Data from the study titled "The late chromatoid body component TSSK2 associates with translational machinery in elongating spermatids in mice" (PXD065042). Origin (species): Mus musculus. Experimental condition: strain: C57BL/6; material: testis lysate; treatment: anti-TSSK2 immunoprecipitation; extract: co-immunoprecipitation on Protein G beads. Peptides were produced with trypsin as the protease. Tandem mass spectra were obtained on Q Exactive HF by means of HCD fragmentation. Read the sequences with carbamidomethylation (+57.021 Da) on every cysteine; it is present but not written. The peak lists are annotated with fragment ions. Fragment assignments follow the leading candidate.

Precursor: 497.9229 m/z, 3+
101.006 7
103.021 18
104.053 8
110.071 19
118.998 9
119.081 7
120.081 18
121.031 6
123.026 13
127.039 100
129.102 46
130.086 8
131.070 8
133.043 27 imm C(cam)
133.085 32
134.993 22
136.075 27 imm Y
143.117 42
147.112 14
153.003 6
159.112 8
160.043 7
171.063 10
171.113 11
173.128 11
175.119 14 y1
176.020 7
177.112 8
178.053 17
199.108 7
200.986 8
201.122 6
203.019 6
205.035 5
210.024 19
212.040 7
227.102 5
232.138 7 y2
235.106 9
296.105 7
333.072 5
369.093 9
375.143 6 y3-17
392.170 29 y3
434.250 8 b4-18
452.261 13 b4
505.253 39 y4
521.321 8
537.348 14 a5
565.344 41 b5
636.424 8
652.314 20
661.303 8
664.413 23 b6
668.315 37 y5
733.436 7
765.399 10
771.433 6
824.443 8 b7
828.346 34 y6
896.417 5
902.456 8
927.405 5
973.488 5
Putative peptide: RPPTIVCYICGR
Assignment confidence: confident, 99%
Modifications: only the fixed ones
Formula: C64H106N20O17S2
Precursor mass error: -1.2 ppm
Cleavages seen: 8 of 11
Residues the ladder does not order: R1-T4